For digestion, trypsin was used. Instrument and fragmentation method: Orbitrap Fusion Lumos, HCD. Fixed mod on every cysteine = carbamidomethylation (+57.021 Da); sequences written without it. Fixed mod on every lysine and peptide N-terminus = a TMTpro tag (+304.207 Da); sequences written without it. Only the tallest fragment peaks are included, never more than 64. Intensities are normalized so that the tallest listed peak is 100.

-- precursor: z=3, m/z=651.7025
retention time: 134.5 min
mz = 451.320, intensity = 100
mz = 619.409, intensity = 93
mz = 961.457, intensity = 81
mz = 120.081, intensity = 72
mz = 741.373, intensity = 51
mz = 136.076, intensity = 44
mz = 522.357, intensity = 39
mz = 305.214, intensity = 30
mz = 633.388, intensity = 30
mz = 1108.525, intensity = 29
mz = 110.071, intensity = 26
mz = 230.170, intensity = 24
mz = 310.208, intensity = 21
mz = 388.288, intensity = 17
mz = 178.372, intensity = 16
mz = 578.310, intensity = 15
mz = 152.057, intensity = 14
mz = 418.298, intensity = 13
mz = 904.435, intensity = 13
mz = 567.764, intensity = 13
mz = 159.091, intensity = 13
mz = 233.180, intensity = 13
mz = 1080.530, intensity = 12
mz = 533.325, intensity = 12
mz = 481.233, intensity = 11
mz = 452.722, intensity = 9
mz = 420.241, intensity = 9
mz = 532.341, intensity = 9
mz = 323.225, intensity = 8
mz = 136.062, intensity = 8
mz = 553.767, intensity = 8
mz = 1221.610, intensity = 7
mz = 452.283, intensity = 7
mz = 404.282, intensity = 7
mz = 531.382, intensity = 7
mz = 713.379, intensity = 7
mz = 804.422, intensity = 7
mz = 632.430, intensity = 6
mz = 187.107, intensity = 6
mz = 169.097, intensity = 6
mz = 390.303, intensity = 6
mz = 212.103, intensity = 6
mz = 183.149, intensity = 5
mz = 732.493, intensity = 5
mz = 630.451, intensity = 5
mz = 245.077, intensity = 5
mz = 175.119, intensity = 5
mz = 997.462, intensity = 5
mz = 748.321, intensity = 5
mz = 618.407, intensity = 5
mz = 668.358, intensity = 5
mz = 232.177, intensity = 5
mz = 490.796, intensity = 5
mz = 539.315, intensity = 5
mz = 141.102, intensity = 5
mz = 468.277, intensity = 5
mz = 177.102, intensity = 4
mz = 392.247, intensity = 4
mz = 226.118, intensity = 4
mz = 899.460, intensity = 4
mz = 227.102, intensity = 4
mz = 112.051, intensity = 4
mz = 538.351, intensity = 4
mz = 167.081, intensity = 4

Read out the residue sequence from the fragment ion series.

The precursor appears at m/z 651.7025 with charge 3+; its neutral mass is 1952.086 Da.

y ions in order from the C-terminus, measured from water plus a proton (19.018):
y1 451.320: +432.302 = K(+304.21)
y2 522.357: +71.037 = A
y3 619.409: +97.052 = P
y4 732.493: +113.084 = L/I
Subtracting the last y ion from MH+: 1220.60 = an unread stretch

b series from the N-terminal end, starting value H+ (1.007):
b1 420.241: +419.234 = D with the terminal +304.21
b3 578.310: +158.069 = a gap (could be A + S, or G + T, in either order)
b4 741.373: +163.063 = Y
b5 904.435: +163.062 = Y
b6 961.457: +57.022 = G
b7 1108.525: +147.068 = F
b8 1221.610: +113.085 = L/I

From these steps alone: D[gap 158.069]YYGFLLPAK. L is written for L/I.

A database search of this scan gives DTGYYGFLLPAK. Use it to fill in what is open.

TG weighs 158.069, for the gap of 158.069.
The whole peptide comes to 1952.090 Da, against 1952.086 measured.

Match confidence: confident, 99%
Annotation: 120.08 -> F immonium | 136.08 -> Y immonium | 141.10 -> int PA-CO | 169.10 -> int PA | 305.21 -> cleaved tag | 310.21 -> y3^2 | 392.25 -> a1 | 420.24 -> b1 | 451.32 -> y1 | 522.36 -> y2 | 578.31 -> b3 | 619.41 -> y3 | 713.38 -> a4 | 732.49 -> y4 | 741.37 -> b4 | 904.44 -> b5 | 961.46 -> b6 | 1080.53 -> a7 | 1108.53 -> b7 | 1221.61 -> b8